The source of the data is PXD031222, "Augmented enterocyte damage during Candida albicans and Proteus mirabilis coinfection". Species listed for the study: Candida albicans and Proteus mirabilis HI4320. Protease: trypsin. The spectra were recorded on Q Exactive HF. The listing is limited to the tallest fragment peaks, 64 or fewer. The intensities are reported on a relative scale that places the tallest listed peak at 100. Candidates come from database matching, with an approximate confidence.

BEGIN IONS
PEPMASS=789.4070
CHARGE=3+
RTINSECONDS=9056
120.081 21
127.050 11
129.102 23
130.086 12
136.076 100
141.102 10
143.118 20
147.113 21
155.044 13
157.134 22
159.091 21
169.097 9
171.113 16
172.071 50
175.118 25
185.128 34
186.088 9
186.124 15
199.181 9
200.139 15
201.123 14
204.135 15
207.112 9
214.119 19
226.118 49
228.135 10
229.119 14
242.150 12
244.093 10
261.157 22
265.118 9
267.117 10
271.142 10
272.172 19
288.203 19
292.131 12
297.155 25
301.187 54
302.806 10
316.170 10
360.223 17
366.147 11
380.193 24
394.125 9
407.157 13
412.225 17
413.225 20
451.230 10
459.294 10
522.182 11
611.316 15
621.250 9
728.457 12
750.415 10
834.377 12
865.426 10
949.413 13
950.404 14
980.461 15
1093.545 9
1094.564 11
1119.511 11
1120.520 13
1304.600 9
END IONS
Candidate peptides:
1. LAMYAPQATVNIIDDYQVVNK - 0.99
PTMs: none; Chemical formula: C106H168N26O33S; Precursor error: +0.2 ppm; Matched intensity: 36%; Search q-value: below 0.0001; Protein match: Aspartate carbamoyltransferase regulatory chain (pyrI, B4F2M1); Neutral mass: 2365.199 Da
What each peak is:
129.102,y1-H2O
130.086,y1-NH3
136.076,Imm-Y
147.113,y1
157.134,a2
185.128,b2
261.157,y2
297.155,internal APQ
316.170,b3
360.223,y3
366.147,internal AMY
394.125,internal DDY
407.157,internal DYQ
459.294,y4
522.182,internal DDYQ
611.316,internal PQATVN
750.415,y6
865.426,y7
980.461,y8
1093.545,y9